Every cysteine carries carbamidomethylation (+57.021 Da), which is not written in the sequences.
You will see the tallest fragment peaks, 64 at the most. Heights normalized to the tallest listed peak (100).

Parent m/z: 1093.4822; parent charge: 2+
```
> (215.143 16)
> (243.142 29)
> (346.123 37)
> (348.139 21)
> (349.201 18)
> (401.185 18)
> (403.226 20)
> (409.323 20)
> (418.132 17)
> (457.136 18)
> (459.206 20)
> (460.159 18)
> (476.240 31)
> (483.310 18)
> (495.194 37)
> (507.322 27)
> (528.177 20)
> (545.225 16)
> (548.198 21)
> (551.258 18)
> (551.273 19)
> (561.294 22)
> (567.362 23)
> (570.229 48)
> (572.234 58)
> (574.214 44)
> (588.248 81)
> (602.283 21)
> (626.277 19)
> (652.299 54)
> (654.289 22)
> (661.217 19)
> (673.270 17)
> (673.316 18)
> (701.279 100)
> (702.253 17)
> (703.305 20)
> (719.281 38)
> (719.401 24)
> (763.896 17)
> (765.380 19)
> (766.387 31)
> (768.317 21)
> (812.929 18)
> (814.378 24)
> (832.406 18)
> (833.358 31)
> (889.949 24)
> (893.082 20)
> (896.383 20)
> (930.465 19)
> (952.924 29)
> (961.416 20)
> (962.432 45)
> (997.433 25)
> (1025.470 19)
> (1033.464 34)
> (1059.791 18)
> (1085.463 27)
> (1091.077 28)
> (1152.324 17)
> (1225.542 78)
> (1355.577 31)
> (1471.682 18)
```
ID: ELSEEMLEAMEEITMDSAK
Estimated confidence: strong
Alternative assignments: none
Modified residues: none
Calculated monoisotopic mass: 2184.9476 Da
Explained intensity: 31%
Cleavages seen: 7 of 18
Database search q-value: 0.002
Precursor neutral mass: 2184.950 Da
Assigned peaks: {"215.143": "a2", "346.123": "int(SEE)", "459.206": "b4", "551.258": "y5", "570.229": "b5-18", "588.248": "b5", "652.299": "y6", "701.279": "b6-18", "719.281": "b6", "765.380": "y7", "814.378": "b7-18", "961.416": "b8", "1225.542": "y11"}

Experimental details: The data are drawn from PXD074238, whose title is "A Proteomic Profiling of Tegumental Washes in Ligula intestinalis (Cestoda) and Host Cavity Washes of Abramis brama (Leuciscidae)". Recorded for this sample: extract: PBS wash with protease inhibitors. The proteins underwent trypsin digestion. Run on timsTOF Pro.